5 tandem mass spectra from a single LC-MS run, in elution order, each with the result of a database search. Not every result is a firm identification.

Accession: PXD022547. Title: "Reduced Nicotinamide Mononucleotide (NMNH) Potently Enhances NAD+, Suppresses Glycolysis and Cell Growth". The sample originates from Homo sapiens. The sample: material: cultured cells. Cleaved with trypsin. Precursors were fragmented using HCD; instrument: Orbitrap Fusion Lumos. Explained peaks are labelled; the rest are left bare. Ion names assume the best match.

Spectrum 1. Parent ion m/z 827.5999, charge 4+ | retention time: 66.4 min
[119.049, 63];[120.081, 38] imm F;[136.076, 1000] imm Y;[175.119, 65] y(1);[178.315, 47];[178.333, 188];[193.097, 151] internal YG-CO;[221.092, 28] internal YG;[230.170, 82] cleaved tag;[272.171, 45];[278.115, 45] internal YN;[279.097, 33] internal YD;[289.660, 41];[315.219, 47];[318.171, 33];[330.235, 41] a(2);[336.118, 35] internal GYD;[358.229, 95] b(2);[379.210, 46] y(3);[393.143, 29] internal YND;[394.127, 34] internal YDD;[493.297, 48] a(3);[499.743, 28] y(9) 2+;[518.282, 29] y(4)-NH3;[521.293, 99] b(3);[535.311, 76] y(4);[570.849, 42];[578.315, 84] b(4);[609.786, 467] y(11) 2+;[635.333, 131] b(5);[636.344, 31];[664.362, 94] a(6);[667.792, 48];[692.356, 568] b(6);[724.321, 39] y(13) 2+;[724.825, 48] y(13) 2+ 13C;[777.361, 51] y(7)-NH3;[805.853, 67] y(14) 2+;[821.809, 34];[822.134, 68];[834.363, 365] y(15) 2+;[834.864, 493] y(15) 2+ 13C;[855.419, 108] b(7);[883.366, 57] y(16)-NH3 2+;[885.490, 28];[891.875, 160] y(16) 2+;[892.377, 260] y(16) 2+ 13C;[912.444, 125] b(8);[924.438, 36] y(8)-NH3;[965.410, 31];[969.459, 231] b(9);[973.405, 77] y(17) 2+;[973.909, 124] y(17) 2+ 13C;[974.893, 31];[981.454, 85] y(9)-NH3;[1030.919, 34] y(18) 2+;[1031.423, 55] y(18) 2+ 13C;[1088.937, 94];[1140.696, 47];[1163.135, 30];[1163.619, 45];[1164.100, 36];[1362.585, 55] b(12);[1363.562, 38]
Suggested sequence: [+229.1629]-GAYGGGYGGYDDYN[+0.9840]GYNDGYGFGSDRFGR - highly likely
Theoretical neutral mass: 3306.3754 Da; Error: -1.5 ppm; Measured neutral mass: 3306.370 Da

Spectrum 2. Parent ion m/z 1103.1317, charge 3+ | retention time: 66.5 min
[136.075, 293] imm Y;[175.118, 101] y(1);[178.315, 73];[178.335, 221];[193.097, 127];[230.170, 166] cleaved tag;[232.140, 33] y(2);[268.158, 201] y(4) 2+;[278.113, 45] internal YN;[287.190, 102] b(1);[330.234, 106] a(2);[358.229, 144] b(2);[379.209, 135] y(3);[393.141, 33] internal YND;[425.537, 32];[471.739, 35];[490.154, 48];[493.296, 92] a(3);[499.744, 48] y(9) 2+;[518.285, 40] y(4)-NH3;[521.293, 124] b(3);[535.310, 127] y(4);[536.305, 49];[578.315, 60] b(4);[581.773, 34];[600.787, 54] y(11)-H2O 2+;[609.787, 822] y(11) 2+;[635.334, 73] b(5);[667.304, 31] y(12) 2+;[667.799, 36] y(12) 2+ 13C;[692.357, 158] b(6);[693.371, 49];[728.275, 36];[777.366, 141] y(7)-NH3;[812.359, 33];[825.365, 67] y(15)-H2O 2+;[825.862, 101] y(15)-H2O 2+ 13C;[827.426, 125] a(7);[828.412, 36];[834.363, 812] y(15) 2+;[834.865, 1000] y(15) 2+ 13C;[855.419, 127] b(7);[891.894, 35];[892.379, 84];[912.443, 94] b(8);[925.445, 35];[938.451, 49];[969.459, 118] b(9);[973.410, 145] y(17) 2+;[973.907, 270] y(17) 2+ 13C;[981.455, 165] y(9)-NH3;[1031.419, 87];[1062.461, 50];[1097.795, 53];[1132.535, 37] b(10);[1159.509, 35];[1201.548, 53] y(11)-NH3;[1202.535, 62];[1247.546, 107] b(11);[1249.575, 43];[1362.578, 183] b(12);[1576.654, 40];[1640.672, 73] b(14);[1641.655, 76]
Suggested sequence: [+229.1629]-GAYGGGYGGYDDYN[+0.9840]GYNDGYGFGSDRFGR - highly likely
Theoretical neutral mass: 3306.3754 Da; Error: -0.6 ppm; Measured neutral mass: 3306.373 Da

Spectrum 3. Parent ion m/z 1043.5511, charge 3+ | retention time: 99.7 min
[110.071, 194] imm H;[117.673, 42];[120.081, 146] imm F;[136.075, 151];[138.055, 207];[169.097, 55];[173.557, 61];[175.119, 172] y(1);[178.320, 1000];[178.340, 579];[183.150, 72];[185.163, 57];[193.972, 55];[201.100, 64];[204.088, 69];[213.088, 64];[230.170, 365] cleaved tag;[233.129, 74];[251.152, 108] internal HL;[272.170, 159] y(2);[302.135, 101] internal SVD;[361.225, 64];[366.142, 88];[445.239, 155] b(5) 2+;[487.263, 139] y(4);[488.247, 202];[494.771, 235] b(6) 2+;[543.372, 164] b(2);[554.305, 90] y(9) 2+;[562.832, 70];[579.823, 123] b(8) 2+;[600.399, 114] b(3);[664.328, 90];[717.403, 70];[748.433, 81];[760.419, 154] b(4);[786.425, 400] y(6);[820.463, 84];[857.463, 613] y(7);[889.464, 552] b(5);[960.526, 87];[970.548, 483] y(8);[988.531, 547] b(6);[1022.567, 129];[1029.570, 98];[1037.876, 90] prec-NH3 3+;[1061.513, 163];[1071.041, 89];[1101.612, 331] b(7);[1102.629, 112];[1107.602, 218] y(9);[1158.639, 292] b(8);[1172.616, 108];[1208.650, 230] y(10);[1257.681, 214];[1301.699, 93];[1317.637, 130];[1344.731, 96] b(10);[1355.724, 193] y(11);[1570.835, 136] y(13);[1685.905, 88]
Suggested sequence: [+229.1629]-K[+72.0211]LGC[+57.0215]EVLGVSVDSQFTHLAWINTPR - more likely than not
Measured neutral mass: 3127.631 Da

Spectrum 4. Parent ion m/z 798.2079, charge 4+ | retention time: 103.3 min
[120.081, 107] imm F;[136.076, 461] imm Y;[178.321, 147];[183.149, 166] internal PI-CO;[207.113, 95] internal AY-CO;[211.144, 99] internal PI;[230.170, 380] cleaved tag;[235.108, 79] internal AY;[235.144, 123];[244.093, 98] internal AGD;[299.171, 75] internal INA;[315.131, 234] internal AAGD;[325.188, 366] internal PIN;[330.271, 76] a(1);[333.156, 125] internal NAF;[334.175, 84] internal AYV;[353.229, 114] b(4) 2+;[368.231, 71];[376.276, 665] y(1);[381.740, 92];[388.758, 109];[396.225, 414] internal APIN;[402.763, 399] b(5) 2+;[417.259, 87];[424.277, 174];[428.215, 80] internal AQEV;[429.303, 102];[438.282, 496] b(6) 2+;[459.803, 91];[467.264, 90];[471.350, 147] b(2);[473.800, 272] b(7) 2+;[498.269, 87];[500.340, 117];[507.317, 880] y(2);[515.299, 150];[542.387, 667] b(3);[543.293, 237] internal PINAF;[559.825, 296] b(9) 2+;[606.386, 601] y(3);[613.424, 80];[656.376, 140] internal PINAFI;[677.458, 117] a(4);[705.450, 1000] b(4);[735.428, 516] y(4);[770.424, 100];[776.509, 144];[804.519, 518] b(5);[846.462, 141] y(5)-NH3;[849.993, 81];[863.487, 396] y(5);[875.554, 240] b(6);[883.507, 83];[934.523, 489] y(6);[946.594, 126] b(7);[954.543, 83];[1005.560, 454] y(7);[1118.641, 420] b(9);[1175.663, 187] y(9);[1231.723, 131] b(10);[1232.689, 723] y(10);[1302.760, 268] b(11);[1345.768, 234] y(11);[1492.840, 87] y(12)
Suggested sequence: K[+229.1629]LAYVAAGDLAPINAFIGGLAAQEVMK[+229.1629] - almost certain
Theoretical neutral mass: 3188.8037 Da; Error: -0.4 ppm; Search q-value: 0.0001; Measured neutral mass: 3188.802 Da

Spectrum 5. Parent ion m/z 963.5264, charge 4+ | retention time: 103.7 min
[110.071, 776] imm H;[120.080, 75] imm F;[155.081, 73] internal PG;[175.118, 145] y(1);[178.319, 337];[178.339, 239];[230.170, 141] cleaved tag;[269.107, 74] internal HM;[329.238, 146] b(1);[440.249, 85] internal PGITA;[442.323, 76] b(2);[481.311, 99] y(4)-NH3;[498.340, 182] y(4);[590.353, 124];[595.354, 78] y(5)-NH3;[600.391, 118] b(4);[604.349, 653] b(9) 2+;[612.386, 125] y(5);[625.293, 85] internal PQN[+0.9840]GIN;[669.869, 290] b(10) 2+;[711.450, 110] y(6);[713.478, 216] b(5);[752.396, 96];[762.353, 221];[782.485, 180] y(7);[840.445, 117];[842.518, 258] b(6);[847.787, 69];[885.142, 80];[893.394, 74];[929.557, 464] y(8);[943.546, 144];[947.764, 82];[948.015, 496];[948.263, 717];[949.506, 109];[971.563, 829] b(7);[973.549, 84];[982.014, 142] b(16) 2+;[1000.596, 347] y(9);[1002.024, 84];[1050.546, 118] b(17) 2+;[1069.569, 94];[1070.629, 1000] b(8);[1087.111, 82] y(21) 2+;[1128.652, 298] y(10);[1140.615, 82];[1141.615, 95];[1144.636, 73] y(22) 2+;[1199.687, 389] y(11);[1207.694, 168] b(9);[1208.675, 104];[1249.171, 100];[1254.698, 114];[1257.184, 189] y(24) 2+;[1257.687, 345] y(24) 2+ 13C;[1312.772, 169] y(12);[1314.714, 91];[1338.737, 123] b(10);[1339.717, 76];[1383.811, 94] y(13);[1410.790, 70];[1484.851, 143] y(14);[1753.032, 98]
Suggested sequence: [+229.1629]-VIGTLEEVHMPQN[+0.9840]GINHPGITALAQAFAVNPLLR - highly likely
Theoretical neutral mass: 3850.0767 Da; Error: -0.0 ppm; Measured neutral mass: 3850.076 Da